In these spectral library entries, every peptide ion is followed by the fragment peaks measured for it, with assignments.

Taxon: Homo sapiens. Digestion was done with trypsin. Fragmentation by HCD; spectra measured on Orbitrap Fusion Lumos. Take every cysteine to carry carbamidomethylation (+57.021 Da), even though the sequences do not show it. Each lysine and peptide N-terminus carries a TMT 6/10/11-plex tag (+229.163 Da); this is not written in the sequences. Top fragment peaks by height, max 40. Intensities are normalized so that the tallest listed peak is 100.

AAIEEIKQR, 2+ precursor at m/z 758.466
110.07;11
136.08;19
175.12;39 y1
178.33;39
186.15;9
230.17;100 cleaved tag
273.21;19 a1
282.18;14
299.14;17
301.21;36 b1
315.26;11
343.26;10
372.24;34 b2
376.27;11
456.34;11
485.33;19 b3
497.31;9
586.38;9
607.39;11 b7++
614.36;14
671.40;11
680.42;21
728.45;34 internal EIKQ
743.42;18 b5
749.43;13
749.96;98 parent-NH3++
773.52;17 y4
836.49;9
856.50;14 b6
902.56;21 y5
1031.61;23 y6
1060.08;9
1144.69;22 y7
1215.73;31 y8
1286.77;21
1341.78;14
1343.78;16
1358.80;55
1359.80;56
1360.81;60
P(correct): 99%

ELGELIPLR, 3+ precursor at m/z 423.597
110.07;8
120.08;20
136.08;4
158.09;5 y1-NH3
175.12;34 y1
178.31;10
178.33;27
183.15;12 internal IP-CO
193.13;6 y3++
199.18;5
211.14;6 internal IP
230.17;29 cleaved tag
233.13;7
248.18;5
271.18;7 y2-NH3
288.20;9 y2
331.22;4 a1
344.21;6
359.21;15 b1
367.24;6 y3-H2O
368.23;13 y3-NH3
376.27;9
385.26;81 y3
429.30;3
444.31;3 a2
457.30;8
472.30;15 b2
498.34;14 y4
505.32;3
529.32;26 b3
604.37;7
611.42;5 y5
630.37;25 a4
632.31;14
657.37;4
658.36;100 b4
689.49;5
691.50;4
743.45;10 a5
771.45;27 b5
P(correct): 99%

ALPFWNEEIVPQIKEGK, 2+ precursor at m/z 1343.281
139.75;4
178.31;7
178.33;43
230.17;33 cleaved tag
257.10;5
273.21;8 a1
301.21;54 b1
315.34;4
376.28;7 y1
386.30;21 a2
414.29;69 b2
428.12;11
433.30;11 y2
477.32;6
541.21;7
562.34;11 y3
565.31;5
629.40;15
630.42;8
658.41;24 b4
674.30;6
803.34;6 internal PFWNEE
816.49;10
844.50;10 b5
919.59;19 y4
958.54;9 b6
1015.50;5
1032.68;9 y5
1102.69;7
1136.64;25 y15++
1177.65;5
1193.17;7 y16++
1216.62;19 b8
1256.80;8
1257.79;100 y7
1329.70;22 b9
1334.30;7 parent-H2O++
1334.75;8 parent-NH3++
1356.85;16 y8
1428.77;17 b10
P(correct): 99%

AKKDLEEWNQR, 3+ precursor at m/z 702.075
156.12;9
157.13;6
175.12;25 y1
178.32;9
230.17;33 cleaved tag
301.21;5 b1
303.18;5 y2
400.20;6 y3-NH3
565.88;47 b4++
601.35;5
601.69;9
603.30;19 y4
607.36;7
644.37;7
650.37;8
673.44;6
676.72;6
680.43;8
685.38;7
686.94;12 b6++
687.44;15 b6++ isotope
691.06;8
696.41;12 parent-NH3+++
696.73;25 parent-NH3+++ isotope
732.34;11 y5
737.97;6
751.46;16 b7++
751.96;20 b7++ isotope
831.00;5
845.01;7
888.01;7
901.53;9 b9++
902.03;15 b9++ isotope
938.53;15
965.54;15
966.04;27
973.61;7
974.05;31
974.54;100
976.57;14
P(correct): 99%